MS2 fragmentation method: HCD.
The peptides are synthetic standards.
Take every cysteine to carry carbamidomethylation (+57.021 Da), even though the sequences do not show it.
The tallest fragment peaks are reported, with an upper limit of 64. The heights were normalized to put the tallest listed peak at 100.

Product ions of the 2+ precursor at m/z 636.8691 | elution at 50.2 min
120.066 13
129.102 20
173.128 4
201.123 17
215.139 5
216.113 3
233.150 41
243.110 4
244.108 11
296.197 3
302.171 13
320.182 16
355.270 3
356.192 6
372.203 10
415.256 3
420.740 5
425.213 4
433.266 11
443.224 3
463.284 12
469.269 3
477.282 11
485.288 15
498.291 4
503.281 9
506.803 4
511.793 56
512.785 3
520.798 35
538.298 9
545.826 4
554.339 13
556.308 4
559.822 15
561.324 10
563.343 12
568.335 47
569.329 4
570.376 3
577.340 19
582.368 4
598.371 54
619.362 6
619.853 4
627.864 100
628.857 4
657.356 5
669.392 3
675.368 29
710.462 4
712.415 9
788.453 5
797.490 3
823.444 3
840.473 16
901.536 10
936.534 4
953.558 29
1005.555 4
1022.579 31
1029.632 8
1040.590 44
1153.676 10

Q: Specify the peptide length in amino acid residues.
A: The peptide has 11 residues.

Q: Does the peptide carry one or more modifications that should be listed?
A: No, nothing to report.

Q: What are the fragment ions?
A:
y1 +T: 120.066
y2 +L: 233.150
y3 +S: 320.182
y4 +L: 433.266
y5 +Q: 561.324
y6 +N: 675.368
y7 +L: 788.453
y8 +I: 901.536
y9 +K: 1029.632
b2 +GW: 244.108
b3 +K: 372.203
b4 +I: 485.288
b5 +L: 598.371
b6 +N: 712.415
b7 +Q: 840.473
b7^2: 420.740
b8 +L: 953.558
b8^2: 477.282
b9 +S: 1040.590
b9^2: 520.798
b10 +L: 1153.676
b10^2: 577.340
y2-18: 215.139
y3-18: 302.171
y4-18: 415.256
y6-18: 657.356
y9-17^2: 506.803
b7-17: 823.444
b8-17: 936.534
b9-18: 1022.579
b9-18^2: 511.793
b10-18^2: 568.335
a2: 216.113
a5: 570.376
precursor-18^2: 627.864
internal LS-28: 173.128
internal LS: 201.123
internal NQ: 243.110
internal KIL: 355.270
internal LNQ: 356.192
internal NQLS: 443.224

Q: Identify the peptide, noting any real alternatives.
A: GWKILNQLSLT
Estimated probability: 99%

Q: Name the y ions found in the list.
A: y1, y2, y3, y4, y5, y6, y7, y8 and y9.